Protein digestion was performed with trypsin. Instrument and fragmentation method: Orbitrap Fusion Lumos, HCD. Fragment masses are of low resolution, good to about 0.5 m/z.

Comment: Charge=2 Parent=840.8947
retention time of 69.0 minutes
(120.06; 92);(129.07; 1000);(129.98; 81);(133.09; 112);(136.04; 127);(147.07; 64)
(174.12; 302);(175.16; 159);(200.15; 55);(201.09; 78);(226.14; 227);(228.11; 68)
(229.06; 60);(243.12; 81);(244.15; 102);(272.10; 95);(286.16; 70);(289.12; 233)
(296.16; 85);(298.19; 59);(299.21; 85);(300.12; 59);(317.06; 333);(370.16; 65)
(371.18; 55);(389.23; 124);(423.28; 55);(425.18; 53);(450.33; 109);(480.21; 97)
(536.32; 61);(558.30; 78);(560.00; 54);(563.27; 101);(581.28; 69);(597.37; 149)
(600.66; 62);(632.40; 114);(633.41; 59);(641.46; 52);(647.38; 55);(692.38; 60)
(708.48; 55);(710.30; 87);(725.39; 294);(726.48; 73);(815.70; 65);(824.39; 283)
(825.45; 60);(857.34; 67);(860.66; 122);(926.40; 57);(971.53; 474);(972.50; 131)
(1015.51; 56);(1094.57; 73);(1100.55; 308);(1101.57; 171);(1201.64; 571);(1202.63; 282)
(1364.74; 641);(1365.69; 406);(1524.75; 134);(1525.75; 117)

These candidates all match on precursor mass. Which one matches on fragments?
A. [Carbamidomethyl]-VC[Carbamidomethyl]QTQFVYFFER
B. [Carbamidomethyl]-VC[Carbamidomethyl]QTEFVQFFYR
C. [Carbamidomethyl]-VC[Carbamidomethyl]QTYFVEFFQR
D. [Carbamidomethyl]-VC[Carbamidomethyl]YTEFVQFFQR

It's D: [Carbamidomethyl]-VC[Carbamidomethyl]YTEFVQFFQR. Totals of matched b and y ions: 5 for A, 5 for B, 9 for C and 15 for D.

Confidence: 85%
Peak assignments:
  120.06 imm F
  129.07 a1
  136.04 imm Y
  175.16 y1
  286.16 y2-NH3
  289.12 a2
  299.21 b2-H2O
  317.06 b2
  450.33 y3
  480.21 b3
  563.27 b4-H2O
  581.28 b4
  597.37 y4
  692.38 b5-H2O
  708.48 y5-NH3
  710.30 b5
  725.39 y5
  726.48 y5 13C
  824.39 y6
  825.45 y6 13C
  857.34 b6
  971.53 y7
  972.50 y7 13C
  1100.55 y8
  1101.57 y8 13C
  1201.64 y9
  1202.63 y9 13C
  1364.74 y10
  1365.69 y10 13C
  1524.75 y11
  1525.75 y11 13C